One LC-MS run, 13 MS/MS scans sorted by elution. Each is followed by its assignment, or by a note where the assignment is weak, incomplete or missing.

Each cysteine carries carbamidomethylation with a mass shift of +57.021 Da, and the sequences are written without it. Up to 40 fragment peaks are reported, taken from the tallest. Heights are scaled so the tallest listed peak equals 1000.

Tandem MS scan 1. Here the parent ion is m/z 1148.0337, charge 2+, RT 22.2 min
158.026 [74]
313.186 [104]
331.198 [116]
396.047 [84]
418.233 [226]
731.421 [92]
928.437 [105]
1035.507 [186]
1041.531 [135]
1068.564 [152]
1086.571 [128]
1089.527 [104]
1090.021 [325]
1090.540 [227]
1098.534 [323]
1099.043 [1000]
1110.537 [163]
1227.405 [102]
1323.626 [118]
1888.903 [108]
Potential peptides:
1. SPERTEEVLS(ph)PDGSPSKSPSK picked at isotope +1 (prob. 0.40)
2. SPERTEEVLSPDGS(ph)PSKSPSK picked at isotope +1 (prob. 0.30)
3. SPERTEEVLSPDGSPS(ph)KSPSK picked at isotope +1 (prob. 0.10)
4. SPERTEEVLSPDGSPSKS(ph)PSK picked at isotope +1 (prob. 0.05)
Peak labels for the first candidate: 313.19: y3-18, 331.20: y3, 418.23: y4, 928.44: b8, 1041.53: b9, 1098.53: parent-98(2+), 1099.04: parent-98(2+) M+1, 1110.54: b10-98

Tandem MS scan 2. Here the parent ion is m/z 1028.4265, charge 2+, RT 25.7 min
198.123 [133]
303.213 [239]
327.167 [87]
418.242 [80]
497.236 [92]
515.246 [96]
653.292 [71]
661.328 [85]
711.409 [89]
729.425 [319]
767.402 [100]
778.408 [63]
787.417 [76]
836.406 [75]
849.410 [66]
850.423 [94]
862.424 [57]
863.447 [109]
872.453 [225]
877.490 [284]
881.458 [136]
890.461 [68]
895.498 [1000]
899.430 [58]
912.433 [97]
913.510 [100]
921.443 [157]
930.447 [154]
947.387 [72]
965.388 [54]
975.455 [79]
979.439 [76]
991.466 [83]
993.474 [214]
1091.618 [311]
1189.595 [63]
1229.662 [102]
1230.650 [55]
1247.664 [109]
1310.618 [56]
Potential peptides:
1. TS(ph)SKESS(ph)PVPS(ph)PTLDRK (prob. 0.20)
2. TSS(ph)KESS(ph)PVPS(ph)PTLDRK (prob. 0.20)
3. T(ph)SSKESS(ph)PVPS(ph)PTLDRK (prob. 0.15)
4. TSSKES(ph)S(ph)PVPS(ph)PTLDRK (prob. 0.10)
Peak labels for the first candidate: 303.21: y2, 418.24: y3, 497.24: y8(2+), 515.25: b5-98, 711.41: y6-18, 729.43: y6, 895.50: y8-98, 965.39: b9-98, 975.46: y8-18, 979.44: parent-98(2+), 993.47: y8, 1091.62: y10-98, 1189.60: y10

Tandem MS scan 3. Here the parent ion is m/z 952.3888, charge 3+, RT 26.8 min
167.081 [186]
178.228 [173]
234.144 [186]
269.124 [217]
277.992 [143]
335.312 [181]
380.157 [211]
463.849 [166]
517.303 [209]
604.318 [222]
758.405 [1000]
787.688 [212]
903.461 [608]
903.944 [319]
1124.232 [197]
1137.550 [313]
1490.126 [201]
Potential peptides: unidentified

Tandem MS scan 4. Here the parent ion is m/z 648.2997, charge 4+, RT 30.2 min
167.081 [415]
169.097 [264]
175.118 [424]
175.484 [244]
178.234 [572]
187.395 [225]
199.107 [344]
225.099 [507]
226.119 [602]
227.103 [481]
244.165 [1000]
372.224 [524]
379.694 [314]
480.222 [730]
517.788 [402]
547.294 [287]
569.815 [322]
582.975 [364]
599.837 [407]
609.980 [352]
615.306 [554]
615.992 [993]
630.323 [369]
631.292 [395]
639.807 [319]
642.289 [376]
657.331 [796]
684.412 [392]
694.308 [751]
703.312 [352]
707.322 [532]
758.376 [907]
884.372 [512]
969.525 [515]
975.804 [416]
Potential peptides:
1. SHTSEDARLNIT(ph)PNSGATGNNAGPK picked at isotope +1 (prob. 0.45)
2. SHTS(ph)EDARLNITPNSGATGNNAGPK picked at isotope +1 (prob. 0.20)
3. SHT(ph)SEDARLNITPNSGATGNNAGPK picked at isotope +1 (prob. 0.15)
Peak labels for the first candidate: 225.10: b2, 226.12: int AGP, 244.17: y2, 372.22: y4, 379.69: y8(2+), 657.33: y7, 694.31: b12-18(2+), 703.31: b12(2+), 758.38: y8

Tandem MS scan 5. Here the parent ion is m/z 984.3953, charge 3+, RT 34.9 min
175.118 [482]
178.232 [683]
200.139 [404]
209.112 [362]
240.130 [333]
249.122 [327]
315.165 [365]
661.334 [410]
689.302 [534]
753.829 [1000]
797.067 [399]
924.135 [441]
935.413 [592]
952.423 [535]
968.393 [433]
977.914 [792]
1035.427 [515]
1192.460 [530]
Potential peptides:
1. AKDVGS(ph)ENDFADDEHSTFEDNESRR picked at isotope +1 (prob. 0.50)
2. AKDVGS(ph)EN(deam)DFADDEHSTFEDNESRR (prob. 0.40)
Peak labels for the first candidate: 175.12: y1, 200.14: b2, 249.12: int TF, 315.17: b3, 661.33: y5, 689.30: y11(2+), 753.83: y12(2+), 977.91: y16(2+), 1035.43: y17(2+)

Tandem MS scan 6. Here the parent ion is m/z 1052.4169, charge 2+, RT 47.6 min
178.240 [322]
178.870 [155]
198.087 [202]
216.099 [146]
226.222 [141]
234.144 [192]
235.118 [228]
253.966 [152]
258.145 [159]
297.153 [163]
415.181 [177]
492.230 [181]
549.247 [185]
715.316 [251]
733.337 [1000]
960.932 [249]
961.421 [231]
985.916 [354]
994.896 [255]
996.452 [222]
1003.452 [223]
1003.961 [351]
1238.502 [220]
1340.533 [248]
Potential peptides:
1. QSSFPHCS(ph)DLMPSGSEEK picked at isotope +1 (prob. 0.35)
2. QS(ph)SFPHCSDLMPSGSEEK picked at isotope +1 (prob. 0.15)
3. QSS(ph)FPHCSDLMPSGSEEK picked at isotope +1 (prob. 0.10)
Peak labels for the first candidate: 198.09: b2-18, 216.10: b2, 258.15: y2-18, 492.23: y4, 549.25: y5, 715.32: y7-18, 733.34: y7

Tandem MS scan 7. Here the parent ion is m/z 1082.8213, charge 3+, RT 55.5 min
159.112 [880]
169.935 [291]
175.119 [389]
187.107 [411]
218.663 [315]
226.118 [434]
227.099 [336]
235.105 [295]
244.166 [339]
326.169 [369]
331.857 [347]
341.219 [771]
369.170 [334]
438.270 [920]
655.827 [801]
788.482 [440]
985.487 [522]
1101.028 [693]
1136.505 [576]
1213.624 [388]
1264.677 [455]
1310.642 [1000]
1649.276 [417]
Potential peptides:
1. SVFSNGYSS(ph)PGMRPDVSSPPSSSSTATGPPPK picked at isotope +1 (prob. 0.25)
2. SVFSNGYSSPGMRPDVSS(ph)PPSSSSTATGPPPK picked at isotope +1 (prob. 0.15)
3. SVFSNGYS(ph)SPGMRPDVSSPPSSSSTATGPPPK picked at isotope +1 (prob. 0.10)
Peak labels for the first candidate: 159.11: a2, 187.11: b2, 235.11: int FS, 244.17: y2, 341.22: y3, 438.27: y4, 655.83: y14(2+), 1213.62: y13, 1310.64: y14

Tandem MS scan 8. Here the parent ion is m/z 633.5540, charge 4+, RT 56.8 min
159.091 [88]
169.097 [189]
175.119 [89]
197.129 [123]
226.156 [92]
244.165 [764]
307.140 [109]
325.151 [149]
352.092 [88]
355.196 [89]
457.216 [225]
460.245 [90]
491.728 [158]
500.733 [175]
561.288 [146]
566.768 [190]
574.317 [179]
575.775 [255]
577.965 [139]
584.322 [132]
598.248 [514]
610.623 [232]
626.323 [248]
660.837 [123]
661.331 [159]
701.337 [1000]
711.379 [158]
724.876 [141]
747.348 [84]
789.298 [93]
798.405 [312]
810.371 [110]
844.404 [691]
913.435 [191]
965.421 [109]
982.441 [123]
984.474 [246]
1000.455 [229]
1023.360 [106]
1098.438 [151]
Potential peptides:
1. RQPGFDPWKS(ph)PENISHADQLK picked at isotope +1 (prob. 0.90)
Mods: phosphorylation on S10
Matched intensity: 32%
Bonds covered: 6 of 20
Peak labels: 159.09: immonium W, 574.32: y5, 610.62: y15(3+), 626.32: y11(2+), 660.84: y12-98(2+), 701.34: b6, 711.38: y6, 724.88: y13-98(2+), 798.41: b7, 984.47: b8

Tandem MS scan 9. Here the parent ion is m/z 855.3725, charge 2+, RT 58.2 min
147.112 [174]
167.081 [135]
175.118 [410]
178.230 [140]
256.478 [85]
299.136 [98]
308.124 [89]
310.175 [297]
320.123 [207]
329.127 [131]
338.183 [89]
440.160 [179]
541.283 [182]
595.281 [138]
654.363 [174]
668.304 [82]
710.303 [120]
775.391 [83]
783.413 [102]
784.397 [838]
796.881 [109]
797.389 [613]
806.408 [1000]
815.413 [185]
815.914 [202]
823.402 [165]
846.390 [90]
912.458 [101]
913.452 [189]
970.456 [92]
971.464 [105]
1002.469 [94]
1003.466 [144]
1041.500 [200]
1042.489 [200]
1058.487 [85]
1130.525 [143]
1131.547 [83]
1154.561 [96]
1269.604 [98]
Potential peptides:
1. QMS(ph)QLEEELGTAHR picked at isotope +1 (prob. 0.99)
Mods: phosphorylation on S3
Matched intensity: 18%
Bonds covered: 7 of 13
Peak labels: 175.12: y1, 329.13: b3-98, 541.28: y5, 654.36: y6, 783.41: y7, 912.46: y8, 1041.50: y9, 1154.56: y10

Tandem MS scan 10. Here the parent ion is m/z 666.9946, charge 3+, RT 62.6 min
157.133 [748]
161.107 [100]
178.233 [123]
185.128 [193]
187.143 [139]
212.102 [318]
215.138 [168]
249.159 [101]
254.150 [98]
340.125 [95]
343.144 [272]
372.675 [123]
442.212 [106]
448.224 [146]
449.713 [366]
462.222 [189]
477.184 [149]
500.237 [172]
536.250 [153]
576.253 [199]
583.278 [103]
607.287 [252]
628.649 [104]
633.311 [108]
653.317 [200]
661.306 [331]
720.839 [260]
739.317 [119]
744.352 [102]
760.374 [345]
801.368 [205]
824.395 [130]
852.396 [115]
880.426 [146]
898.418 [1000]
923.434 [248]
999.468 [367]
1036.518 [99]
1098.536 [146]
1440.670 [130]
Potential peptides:
1. LY(ph)DLAGPSSIESEPRKR picked at isotope +1 (prob. 0.30)
2. LYDLAGPSSIES(ph)EPRKR picked at isotope +1 (prob. 0.10)
3. LYDLAGPS(ph)SIESEPRKR picked at isotope +1 (prob. 0.05)
4. LYDLAGPSS(ph)IESEPRKR picked at isotope +1 (prob. 0.05)
Peak labels for the first candidate: no assignments

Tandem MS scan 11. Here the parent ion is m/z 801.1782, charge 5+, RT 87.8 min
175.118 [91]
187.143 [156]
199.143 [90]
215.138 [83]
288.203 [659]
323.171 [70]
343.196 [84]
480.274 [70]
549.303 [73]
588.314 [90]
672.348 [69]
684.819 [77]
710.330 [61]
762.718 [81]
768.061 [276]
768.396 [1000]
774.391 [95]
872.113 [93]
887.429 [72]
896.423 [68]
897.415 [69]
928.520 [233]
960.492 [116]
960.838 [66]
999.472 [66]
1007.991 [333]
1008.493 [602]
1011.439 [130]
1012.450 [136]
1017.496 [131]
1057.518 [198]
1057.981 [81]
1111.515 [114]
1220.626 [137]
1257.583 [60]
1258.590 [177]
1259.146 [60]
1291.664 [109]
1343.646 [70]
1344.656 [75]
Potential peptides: unidentified

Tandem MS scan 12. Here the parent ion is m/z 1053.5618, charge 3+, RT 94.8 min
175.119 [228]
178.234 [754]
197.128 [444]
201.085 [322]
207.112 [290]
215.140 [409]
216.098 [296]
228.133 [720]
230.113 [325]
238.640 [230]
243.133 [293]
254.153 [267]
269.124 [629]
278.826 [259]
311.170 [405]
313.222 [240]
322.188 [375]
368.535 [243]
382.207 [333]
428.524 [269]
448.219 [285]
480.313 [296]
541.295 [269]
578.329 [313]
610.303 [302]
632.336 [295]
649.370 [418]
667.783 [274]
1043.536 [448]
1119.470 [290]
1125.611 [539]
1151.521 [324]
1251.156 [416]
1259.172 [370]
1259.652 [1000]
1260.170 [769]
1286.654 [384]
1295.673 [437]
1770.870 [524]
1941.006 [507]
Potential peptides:
1. LGGLTQAPGNPVLAVQIN(deam)QDKNFAFLEFR (prob. 0.45)
2. LGGLTQAPGNPVLAVQ(deam)INQDKNFAFLEFR (prob. 0.25)
3. LGGLTQAPGNPVLAVQINQ(deam)DKNFAFLEFR (prob. 0.20)
Peak labels for the first candidate: 175.12: y1, 228.13: b3, 269.12: int PGN, 311.17: int NPV, 322.19: y2, 578.33: int PGNPVL, 1043.54: y8, 1125.61: y19(2+), 1251.16: y22-17(2+), 1259.65: y22(2+), 1286.65: y10, 1770.87: y14, 1941.01: y16

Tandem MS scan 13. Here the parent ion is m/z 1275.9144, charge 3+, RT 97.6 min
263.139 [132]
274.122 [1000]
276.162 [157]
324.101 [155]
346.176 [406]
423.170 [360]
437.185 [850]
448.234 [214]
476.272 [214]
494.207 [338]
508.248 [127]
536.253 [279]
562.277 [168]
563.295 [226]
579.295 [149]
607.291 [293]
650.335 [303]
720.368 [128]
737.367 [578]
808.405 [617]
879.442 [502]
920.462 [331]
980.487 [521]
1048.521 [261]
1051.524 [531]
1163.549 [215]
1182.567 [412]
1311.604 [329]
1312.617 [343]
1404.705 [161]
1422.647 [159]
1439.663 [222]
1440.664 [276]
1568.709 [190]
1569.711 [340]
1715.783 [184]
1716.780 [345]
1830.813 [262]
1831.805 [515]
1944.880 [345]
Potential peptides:
1. S(ph)KDEEADSDNYEVLFNLEELKLDQPFIDCIR picked at isotope +1 (prob. 0.50)
2. SKDEEADSDNY(ph)EVLFNLEELKLDQPFIDCIR picked at isotope +1 (prob. 0.10)
Peak labels for the first candidate: 448.23: y3, 879.44: y14-18(2+), 920.46: y7, 1048.52: y8, 1163.55: y9

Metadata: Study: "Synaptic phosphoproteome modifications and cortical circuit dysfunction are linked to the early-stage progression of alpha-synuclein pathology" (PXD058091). The sample originates from Mus musculus. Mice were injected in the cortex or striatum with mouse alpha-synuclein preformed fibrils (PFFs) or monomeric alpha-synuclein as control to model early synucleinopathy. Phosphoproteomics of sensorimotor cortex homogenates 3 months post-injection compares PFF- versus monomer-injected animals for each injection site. Sample details: strain: C57; material: sensorimotor cortex homogenate; treatment: alpha-synuclein preformed fibrils; time: 3 months post-injection; extract: phosphopeptide enrichment (PolyMAC). Proteins were proteolysed with trypsin. The instrument was Orbitrap Fusion Lumos, and the fragmentation method was HCD.